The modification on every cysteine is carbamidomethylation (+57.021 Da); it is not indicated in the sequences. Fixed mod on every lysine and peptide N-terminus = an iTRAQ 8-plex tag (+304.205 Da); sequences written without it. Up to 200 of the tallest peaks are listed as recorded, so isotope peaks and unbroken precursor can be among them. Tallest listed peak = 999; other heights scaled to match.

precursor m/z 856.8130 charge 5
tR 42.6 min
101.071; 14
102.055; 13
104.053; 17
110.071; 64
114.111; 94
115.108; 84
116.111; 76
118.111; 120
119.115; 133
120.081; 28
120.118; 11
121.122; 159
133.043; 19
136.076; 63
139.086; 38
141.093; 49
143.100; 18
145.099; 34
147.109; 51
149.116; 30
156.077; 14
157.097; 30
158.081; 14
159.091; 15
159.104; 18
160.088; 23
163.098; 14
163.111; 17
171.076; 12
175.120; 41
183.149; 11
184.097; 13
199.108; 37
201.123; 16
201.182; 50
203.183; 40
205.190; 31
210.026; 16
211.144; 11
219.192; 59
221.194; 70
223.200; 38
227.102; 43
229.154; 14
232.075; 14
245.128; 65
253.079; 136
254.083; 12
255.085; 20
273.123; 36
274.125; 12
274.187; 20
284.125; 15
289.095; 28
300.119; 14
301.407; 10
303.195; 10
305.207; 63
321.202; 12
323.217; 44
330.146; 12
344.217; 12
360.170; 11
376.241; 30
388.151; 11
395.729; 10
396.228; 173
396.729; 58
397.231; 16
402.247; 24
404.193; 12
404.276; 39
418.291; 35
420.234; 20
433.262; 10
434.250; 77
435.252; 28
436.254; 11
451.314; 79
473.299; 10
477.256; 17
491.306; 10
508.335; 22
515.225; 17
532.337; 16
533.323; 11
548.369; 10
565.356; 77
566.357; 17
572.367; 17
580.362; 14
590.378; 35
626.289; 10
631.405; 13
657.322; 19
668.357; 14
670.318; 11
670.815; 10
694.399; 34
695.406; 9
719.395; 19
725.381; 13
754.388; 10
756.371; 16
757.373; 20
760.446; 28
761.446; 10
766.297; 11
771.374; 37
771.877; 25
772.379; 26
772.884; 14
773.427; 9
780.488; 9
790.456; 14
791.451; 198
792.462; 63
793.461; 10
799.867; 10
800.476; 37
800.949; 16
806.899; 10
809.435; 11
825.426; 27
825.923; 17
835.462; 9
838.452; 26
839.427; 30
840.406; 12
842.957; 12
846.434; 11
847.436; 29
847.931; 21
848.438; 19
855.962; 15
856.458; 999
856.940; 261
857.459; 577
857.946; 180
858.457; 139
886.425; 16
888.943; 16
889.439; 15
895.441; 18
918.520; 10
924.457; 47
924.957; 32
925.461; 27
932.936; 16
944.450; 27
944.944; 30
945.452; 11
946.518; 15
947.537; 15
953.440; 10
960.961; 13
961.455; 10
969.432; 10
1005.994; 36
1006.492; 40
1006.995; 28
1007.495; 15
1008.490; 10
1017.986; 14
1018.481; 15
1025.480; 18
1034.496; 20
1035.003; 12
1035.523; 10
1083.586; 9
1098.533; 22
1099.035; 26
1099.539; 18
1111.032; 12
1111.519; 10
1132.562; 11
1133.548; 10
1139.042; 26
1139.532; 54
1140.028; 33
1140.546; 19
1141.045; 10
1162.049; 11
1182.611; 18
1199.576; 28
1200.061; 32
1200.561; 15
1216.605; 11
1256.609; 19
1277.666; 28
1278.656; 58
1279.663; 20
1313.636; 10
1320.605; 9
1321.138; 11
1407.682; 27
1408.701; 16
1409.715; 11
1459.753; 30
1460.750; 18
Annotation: y1 (451.31), y2 (508.34), y3 (565.36), y4 (694.40), y5 (791.45), y5++ (396.23), y7 (947.54), b1 (404.28), b2 (491.31), b3 (590.38), b13++ (888.94), b14++ (924.46), b15++ (1005.99), b16++ (1034.50), b17++ (1098.53), b21++ (1320.61), b2-H2O (473.30), b3-H2O (572.37), b16-H2O++ (1025.48), int. PEG (284.13), int. CAG (289.10), immonium Q (101.07), immonium E (102.06), immonium M (104.05), immonium C(cam) (133.04), immonium Y (136.08), reporter (114.11), reporter (115.11), reporter (116.11), reporter (118.11), reporter (119.12), reporter (120.12), reporter (121.12), y5++ M+1 (396.73), y5++ M+2 (397.23), y3 M+1 (566.36), y4 M+1 (695.41), b13++ M+1 (889.44), b14++ M+1 (924.96), b14++ M+2 (925.46), b15++ M+1 (1006.49), b15++ M+2 (1007.00), b15++ M+3 (1007.50), b16++ M+1 (1035.00), b17++ M+1 (1099.04), b17++ M+2 (1099.54)
Rank 1: VSVPIVSDDECRDAYGQSDIEDSM(ox)ICAGVPEGGK
Confidence: 90%
Modifications: oxidation on M24
Formula: C164[13C]14H287N47[15N]2O66S3
Cleavages seen: 15 of 33
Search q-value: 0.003
Precursor neutral mass: 4279.029 Da
Residues whose order the peaks leave open: P4-D13, S18-E21, D22-A27, G28-V29

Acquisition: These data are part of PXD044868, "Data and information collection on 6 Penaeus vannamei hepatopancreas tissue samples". The biological material was derived from Penaeus vannamei. Conditions of this sample: material: hepatopancreas; treatment: white spot syndrome virus infection; time: 12 h post infection. The proteins were cleaved with trypsin. Acquired on Q Exactive HF.